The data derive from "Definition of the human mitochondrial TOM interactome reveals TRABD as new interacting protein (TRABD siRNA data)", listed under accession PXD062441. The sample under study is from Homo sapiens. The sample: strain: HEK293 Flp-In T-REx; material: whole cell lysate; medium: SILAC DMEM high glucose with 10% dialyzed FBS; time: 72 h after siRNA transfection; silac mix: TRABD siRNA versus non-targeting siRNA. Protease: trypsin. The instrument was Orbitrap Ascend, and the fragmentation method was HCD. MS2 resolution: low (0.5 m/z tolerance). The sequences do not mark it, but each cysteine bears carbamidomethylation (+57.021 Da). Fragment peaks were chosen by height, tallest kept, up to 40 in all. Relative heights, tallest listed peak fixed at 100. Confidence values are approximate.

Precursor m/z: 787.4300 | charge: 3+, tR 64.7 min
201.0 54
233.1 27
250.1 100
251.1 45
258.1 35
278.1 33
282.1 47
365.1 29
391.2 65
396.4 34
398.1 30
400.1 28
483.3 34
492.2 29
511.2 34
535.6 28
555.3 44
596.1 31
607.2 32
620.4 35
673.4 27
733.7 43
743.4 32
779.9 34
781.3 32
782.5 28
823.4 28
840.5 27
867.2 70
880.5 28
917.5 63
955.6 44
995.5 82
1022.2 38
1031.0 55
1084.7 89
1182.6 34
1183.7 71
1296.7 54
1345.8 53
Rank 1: ISVAGVTSSNVGYLAHAIHQVTK[+8.0142]
Assignment confidence: very high
Molecular formula: C98[13C]6H170N28[15N]2O32
Precursor error: -2.4 ppm
Matched intensity: 30%
Cleavages seen: 10 of 22
Stretches of unproven order: I1-V3, G5-V6, N10-V11, G12-A17, Q20-K23
Explained peaks: y4 (483.3); y5 (620.4); y12(2+) (673.4); y6 (733.7); y14(2+) (779.9); y15(2+) (823.4); y16(2+) (867.2); y17(2+) (917.5); y19(2+) (995.5); y20(2+) (1031.0); y12 (1345.8)